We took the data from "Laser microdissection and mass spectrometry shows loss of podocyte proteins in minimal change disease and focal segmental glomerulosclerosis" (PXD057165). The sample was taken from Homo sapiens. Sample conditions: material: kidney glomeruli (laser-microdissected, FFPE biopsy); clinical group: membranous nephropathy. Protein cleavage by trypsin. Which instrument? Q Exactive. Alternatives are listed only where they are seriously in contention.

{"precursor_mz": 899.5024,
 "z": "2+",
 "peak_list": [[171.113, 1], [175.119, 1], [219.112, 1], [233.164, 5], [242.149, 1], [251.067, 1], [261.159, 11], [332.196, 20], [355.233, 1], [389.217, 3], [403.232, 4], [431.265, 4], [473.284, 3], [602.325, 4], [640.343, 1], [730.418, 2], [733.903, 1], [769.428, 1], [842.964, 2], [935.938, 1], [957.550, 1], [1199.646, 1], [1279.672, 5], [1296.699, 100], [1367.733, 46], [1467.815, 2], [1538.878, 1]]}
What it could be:
* LFAVAPNQNLKEQGLR - 99%
Chemical formula: C80H132N24O23 | Theoretical neutral mass: 1796.9897 Da | Precursor error: +0.3 ppm | From protein: Collagen alpha-2(VI) chain (COL6A2, P12110) | Residues whose order the peaks leave open: N7-Q8, N9-L10, Q13-L15
Identified fragments: internal-AV = 171.113; y1 = 175.119; internal-FA = 219.112; a2 = 233.164; internal-AVA = 242.149; b2 = 261.159; b3 = 332.196; internal-FAVA = 389.217; b4 = 431.265; y4 = 473.284; y5 = 602.325; y11-NH3++ = 640.343; y6 = 730.418; y13++ = 733.903; y14++ = 769.428; y15++ = 842.964; y8 = 957.550; y10 = 1199.646; y11-NH3 = 1279.672; y11 = 1296.699; y12 = 1367.733